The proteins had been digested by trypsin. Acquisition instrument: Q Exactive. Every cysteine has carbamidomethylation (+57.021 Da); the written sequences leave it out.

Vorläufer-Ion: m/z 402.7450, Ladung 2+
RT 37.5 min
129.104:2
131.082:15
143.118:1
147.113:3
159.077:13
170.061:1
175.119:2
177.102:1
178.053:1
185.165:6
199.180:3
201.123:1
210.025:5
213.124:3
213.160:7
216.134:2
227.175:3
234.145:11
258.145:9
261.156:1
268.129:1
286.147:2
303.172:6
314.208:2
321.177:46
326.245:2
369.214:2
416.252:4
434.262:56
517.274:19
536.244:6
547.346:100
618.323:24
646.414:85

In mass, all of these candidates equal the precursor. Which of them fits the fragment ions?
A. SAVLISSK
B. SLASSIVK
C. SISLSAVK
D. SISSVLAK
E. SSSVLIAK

The answer is A, SAVLISSK. The number of matched b and y ions is 8 for A, 2 for B, 2 for C, 2 for D and 1 for E.

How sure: 0.99
Peak identities:
y1 147.113
y2 234.145
y3 321.177
y4 434.262
y5 547.346
y6 646.414
b2 159.077
b3 258.145
y1-18 129.104
y2-18 216.134
y4-18 416.252
a2 131.082
int. VL-28 185.165
int. LI-28 199.180
int. IS 201.123
int. VL 213.160
int. LI 227.175
int. LIS 314.208
int. VLI 326.245